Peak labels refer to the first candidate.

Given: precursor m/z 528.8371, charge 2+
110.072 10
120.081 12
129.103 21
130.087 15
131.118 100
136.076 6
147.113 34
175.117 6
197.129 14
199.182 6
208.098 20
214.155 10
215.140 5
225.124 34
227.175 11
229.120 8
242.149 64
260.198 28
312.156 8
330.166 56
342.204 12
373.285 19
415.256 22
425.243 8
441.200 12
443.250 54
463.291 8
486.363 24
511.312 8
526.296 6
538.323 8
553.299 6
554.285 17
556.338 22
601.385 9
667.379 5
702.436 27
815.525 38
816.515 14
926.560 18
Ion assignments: 129.103 [y1-H2O], 130.087 [y1-NH3], 147.113 [y1], 260.198 [y2], 312.156 [b3-H2O], 330.166 [b3], 373.285 [y3], 415.256 [a4], 425.243 [b4-H2O], 443.250 [b4], 538.323 [b5-H2O], 556.338 [b5]
Peptide call: VTELIQILK - 90%; alternatively LQLTDLLIK - 5%
More than one peptide fits the precursor and some of the fragments.
Modified residues: none
Chemical formula: C49H89N11O14
Monoisotopic mass: 1055.6590 Da
Backbone bonds with an ion: 6 of 8
Precursor neutral mass: 1055.660 Da

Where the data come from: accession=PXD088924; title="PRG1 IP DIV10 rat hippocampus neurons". Source organism: Rattus norvegicus. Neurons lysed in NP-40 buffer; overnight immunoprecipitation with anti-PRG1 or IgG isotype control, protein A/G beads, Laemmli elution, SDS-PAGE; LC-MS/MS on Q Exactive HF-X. Recorded for this sample: material: primary hippocampal neurons, immunoprecipitate; time: 10 days in vitro. Digested with trypsin. Mass spectrometer used: Q Exactive HF-X. Fragment m/z values are singly charged equivalents where a charge could be assigned, and as recorded otherwise.